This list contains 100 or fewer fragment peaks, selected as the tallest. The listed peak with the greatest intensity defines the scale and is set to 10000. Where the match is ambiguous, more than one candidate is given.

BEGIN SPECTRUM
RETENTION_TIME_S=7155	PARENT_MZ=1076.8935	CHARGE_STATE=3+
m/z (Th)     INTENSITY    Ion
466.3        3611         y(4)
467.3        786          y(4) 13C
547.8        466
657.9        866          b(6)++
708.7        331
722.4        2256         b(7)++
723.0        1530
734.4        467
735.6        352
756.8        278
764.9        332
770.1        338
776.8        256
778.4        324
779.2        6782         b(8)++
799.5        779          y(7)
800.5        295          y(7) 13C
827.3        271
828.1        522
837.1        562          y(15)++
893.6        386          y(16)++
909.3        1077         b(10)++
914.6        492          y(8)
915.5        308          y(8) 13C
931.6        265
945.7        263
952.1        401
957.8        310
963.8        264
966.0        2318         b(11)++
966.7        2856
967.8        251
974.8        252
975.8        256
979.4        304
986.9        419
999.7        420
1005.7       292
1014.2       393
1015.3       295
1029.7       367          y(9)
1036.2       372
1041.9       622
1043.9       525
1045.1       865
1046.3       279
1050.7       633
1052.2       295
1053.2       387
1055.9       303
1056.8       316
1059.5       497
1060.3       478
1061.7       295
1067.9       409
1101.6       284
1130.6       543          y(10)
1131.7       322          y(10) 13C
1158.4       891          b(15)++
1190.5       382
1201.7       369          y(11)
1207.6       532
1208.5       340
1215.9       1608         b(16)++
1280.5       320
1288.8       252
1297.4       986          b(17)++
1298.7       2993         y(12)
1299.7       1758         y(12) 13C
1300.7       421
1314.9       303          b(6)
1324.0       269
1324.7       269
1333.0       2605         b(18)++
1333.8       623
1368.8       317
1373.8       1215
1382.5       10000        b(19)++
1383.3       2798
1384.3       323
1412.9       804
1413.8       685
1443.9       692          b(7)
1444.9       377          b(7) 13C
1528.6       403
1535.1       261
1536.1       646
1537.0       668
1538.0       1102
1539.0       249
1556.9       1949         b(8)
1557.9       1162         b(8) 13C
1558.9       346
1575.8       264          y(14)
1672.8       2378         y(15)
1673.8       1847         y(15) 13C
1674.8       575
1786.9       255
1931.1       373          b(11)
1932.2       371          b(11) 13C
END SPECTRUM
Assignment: (tmtpro)-VK(tmtpro)EEGYELPYNPATDDYAVPPPR
ID confidence: 0.99
Elemental formula: C135[13C]14H224N30[15N]4O45
Theoretical neutral mass: 3227.6636 Da
Error: -1.5 ppm
Intensity explained: 61%
Source protein: Docking protein 1 (DOK1, Q99704)
Species: Homo sapiens

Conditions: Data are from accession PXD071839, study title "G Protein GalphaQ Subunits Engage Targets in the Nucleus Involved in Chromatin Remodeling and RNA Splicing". The sample is from Homo sapiens. The sample: strain: HEK293A; material: cells; extract: streptavidin pulldown of biotinylated proteins; multiplexed conditions: Galphaq(Q209L)-TurboID, Galphaq(wild type)-TurboID, TurboID-CaaX control. Digestion enzyme: trypsin. The mass spectrometer used was Orbitrap Fusion, with CID as the fragmentation method. Fragments were measured at unit resolution, so match them within 0.5 m/z.